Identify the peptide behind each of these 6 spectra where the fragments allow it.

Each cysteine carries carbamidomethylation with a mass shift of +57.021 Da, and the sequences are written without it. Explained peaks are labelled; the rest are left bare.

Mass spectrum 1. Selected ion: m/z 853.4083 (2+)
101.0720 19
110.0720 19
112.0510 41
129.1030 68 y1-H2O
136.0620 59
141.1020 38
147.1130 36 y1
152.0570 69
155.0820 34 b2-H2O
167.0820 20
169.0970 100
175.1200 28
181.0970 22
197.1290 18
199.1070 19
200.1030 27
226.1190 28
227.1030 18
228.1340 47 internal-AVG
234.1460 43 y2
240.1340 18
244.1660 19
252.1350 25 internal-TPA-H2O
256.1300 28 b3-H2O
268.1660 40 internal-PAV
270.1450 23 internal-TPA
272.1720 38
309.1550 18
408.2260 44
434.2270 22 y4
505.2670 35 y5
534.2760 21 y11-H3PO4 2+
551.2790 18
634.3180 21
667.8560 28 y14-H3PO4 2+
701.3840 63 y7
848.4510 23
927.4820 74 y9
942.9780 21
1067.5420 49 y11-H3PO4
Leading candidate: ATTPAVGT[Phospho]PEPVAAESK
ID confidence: near certain
Lower-ranked matches: none in contention
Calculated mass: 1704.7971 Da
Precursor error: +2.9 ppm
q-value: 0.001
Species: Neurospora crassa
Cleavage: one end was not made by the enzyme

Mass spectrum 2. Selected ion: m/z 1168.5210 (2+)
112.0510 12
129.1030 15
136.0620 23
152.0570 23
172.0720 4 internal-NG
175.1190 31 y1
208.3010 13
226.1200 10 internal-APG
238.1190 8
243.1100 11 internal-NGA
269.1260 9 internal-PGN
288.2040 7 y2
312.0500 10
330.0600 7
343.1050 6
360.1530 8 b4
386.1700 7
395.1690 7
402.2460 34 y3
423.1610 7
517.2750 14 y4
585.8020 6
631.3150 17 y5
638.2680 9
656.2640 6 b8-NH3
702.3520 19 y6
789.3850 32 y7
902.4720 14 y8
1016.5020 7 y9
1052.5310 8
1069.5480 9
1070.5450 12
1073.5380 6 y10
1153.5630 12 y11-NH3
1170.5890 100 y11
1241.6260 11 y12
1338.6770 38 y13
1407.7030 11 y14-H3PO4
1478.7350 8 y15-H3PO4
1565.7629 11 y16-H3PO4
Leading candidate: STNGANGASAS[Phospho]PAPGNLSANDNIR
ID confidence: near certain
Lower-ranked matches: none in contention
Calculated mass: 2335.0190 Da
Precursor error: +3.6 ppm
Species: Neurospora crassa
Cleavage: one end was not made by the enzyme

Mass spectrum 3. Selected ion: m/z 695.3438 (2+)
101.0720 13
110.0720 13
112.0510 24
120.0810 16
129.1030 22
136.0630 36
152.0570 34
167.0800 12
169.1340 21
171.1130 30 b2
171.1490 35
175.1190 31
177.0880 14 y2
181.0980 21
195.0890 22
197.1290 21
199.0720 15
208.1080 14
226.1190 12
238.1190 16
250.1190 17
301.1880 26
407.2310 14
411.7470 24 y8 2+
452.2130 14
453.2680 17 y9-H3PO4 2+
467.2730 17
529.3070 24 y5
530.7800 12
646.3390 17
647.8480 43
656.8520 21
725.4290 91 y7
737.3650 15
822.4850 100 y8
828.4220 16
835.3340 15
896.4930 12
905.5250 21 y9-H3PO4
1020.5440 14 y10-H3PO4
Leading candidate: LGTDT[Phospho]PPVRPVSA
ID confidence: near certain
Lower-ranked matches: none in contention
Calculated mass: 1388.6701 Da
Precursor error: +2.1 ppm
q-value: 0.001
Species: Neurospora crassa
Cleavage: one end was not made by the enzyme

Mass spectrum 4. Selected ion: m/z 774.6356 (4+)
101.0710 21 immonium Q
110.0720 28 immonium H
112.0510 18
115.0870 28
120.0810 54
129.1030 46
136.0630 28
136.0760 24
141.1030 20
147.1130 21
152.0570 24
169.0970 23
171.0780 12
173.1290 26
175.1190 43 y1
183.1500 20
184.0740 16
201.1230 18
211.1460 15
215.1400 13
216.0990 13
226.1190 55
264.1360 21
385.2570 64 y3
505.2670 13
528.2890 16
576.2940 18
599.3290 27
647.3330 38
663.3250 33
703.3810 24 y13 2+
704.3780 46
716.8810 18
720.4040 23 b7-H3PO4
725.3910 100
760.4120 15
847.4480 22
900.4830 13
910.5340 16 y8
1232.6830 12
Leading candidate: SKS[Phospho]PPLQPQPATSTSTSSPHSPTVIDPIR with an M+2 precursor
ID confidence: long shot
Lower-ranked matches: S[Phospho]KSPPLQPQPATSTSTSSPHSPTVIDPIR with an M+2 precursor (long shot)
Same sequence; the site is what is uncertain.

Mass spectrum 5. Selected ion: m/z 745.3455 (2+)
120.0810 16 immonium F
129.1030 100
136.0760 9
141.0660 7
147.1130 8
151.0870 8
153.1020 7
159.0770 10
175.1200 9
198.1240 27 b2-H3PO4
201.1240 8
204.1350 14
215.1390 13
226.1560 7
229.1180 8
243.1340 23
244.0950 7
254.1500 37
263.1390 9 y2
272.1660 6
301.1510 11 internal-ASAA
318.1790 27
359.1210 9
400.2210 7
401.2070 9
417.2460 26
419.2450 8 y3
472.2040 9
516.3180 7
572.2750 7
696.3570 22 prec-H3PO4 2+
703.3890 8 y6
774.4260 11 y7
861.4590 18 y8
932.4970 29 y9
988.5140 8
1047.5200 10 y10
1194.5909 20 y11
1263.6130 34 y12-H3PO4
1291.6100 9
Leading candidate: KS[Phospho]FDASAANVRPF
ID confidence: near certain
Lower-ranked matches: none in contention
Calculated mass: 1488.6762 Da
Precursor error: +0.1 ppm
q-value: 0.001
Species: Neurospora crassa
Cleavage: one end was not made by the enzyme

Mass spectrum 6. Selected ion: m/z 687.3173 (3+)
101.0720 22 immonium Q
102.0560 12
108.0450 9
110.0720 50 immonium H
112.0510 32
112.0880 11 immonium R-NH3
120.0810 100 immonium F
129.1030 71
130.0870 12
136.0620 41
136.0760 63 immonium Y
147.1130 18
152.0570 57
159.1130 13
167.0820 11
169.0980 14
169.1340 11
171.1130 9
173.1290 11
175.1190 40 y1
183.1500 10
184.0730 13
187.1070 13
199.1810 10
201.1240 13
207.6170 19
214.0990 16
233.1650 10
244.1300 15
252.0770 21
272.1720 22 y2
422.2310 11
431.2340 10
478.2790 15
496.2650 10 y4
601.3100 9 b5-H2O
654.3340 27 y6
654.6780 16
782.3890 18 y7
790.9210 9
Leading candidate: IRDSFSQY[Phospho]SLQSASHPR with an M+1 precursor
ID confidence: long shot
Lower-ranked matches: IRDS[Phospho]FSQYSLQSASHPR with an M+1 precursor (long shot); IRDSFSQYS[Phospho]LQSASHPR with an M+1 precursor (long shot); IRDSFS[Phospho]QYSLQSASHPR with an M+1 precursor (long shot)
Same sequence; the site is what is uncertain.

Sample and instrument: Taxon: Neurospora crassa. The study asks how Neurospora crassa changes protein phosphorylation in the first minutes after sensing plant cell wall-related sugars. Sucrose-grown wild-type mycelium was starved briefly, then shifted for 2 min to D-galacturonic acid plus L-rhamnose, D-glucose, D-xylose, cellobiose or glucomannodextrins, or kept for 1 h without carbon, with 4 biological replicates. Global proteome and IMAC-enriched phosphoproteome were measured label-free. The peptides result from digestion with trypsin. MS/MS acquired on Q Exactive.